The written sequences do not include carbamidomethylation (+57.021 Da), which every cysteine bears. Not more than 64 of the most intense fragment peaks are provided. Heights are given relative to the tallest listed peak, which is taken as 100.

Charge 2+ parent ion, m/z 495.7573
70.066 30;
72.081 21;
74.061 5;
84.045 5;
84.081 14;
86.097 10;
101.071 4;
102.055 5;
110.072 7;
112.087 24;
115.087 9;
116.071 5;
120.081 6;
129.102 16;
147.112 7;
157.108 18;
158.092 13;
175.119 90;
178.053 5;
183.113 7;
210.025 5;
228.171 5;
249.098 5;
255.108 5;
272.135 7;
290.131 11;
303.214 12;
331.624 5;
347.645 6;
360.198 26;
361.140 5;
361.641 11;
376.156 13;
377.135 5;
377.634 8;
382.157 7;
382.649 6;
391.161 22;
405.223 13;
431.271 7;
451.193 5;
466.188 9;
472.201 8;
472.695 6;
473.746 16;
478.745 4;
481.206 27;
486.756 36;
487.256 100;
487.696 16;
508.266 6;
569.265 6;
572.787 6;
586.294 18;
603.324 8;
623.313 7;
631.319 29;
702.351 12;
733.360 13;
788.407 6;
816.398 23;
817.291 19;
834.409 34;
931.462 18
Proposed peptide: RTFPEANR
P(correct): 0.99
Alternatives: nothing close
Modified residues: none | Molecular formula: C42H67N15O13 | Theoretical neutral mass: 989.5043 Da | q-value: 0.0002 | Source protein: Zinc finger protein 114 (ZNF114, Q8NC26) | Residues: 66-73 | Organism: Homo sapiens | Order not shown by the fragments: P4-E5
Fragment ions:
- 70.066: imm(P)
- 74.061: imm(T)
- 84.045: imm(E-H2O)
- 102.055: imm(E)
- 112.087: imm(R-NH3)
- 120.081: imm(F)
- 157.108: y1-H2O
- 158.092: y1-NH3
- 175.119: y1
- 272.135: y2-NH3
- 360.198: y3
- 405.223: b3
- 486.756: precursor-H2O++
- 569.265: y5-NH3
- 586.294: y5
- 603.324: a5
- 631.319: b5
- 702.351: b6
- 733.360: y6
- 788.407: a7
- 816.398: b7
- 834.409: y7

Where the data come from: Sampled organism(s): Homo sapiens. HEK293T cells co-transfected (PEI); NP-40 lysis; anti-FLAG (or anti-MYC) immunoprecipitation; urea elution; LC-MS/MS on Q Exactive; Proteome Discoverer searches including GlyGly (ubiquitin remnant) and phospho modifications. Conditions of this sample: strain: HEK293T; material: cells; genotype: FLAG-KAP1 overexpression. The enzyme used for digestion was trypsin. Mass spectrometer Q Exactive, fragmentation HCD.